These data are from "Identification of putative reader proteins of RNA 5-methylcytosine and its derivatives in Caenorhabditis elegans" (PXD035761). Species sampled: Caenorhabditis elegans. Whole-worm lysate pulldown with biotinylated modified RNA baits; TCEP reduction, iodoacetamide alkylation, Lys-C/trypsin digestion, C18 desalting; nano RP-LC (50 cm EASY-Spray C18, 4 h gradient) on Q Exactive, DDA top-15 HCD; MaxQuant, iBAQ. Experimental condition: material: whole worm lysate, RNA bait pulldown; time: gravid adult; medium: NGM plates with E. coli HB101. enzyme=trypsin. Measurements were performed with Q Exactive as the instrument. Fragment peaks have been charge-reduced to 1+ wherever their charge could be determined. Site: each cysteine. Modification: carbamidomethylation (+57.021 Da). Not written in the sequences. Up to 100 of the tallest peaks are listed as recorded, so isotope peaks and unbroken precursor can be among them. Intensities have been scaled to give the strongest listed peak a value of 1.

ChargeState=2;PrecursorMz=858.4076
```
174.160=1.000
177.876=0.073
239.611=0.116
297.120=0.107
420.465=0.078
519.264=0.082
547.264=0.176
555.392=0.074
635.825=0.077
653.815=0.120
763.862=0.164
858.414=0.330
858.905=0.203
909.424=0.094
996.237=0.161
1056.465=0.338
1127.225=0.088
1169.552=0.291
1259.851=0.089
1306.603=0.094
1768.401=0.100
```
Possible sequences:
- (-17.03)-QANIHLFNCFAQNR (0.90)
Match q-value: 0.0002
Source protein: Mediator of RNA polymerase II transcription subunit 27 (CELE_R09F10.3, Q23026)
Position in protein: 399-412
Taxon: Caenorhabditis elegans
Precursor neutral mass: 1714.801 Da
Fragment matches: b3 = 297.120, a5 = 519.264, b5 = 547.264, y10(2+) = 653.815, parent(2+) = 858.414, y8 = 1056.465, y9 = 1169.552, y10 = 1306.603